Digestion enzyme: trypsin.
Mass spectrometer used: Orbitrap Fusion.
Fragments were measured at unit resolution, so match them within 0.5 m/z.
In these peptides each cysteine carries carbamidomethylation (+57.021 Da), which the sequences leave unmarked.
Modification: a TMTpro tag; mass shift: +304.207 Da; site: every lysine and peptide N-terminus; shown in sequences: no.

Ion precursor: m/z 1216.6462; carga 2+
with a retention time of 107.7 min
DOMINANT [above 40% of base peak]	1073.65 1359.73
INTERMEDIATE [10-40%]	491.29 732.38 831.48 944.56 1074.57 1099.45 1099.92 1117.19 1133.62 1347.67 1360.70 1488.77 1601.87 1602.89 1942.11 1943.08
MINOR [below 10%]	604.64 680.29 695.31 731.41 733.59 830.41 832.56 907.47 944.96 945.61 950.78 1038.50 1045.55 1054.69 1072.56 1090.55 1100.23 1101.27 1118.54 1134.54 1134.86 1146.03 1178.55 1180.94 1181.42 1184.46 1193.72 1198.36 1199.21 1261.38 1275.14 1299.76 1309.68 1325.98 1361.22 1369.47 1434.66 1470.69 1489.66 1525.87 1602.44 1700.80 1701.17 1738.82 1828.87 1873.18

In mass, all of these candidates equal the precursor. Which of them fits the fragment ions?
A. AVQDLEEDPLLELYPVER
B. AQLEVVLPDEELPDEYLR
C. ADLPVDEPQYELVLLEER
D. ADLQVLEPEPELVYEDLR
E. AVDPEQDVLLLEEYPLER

Choice D, ADLQVLEPEPELVYEDLR.

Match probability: 99%
Fragment annotation: 1359.73 [y11], 1073.65 [b7], 1601.87 [y13], 1360.70 [y11 13C], 944.56 [b6], 831.48 [b5], 1942.11 [y16], 1133.62 [y9], 732.38 [b4], 1488.77 [y12], 1943.08 [y16 13C], 1074.57 [b7 13C], 491.29 [b2], 1299.76 [b9], 1470.69 [y12-H2O], 832.56 [b5 13C], 907.47 [y7], 1700.80 [y14], 1525.87 [b11], 695.31 [y5], 680.29 [y11++], 1489.66 [y12 13C], 1828.87 [y15], 1134.54 [y9 13C]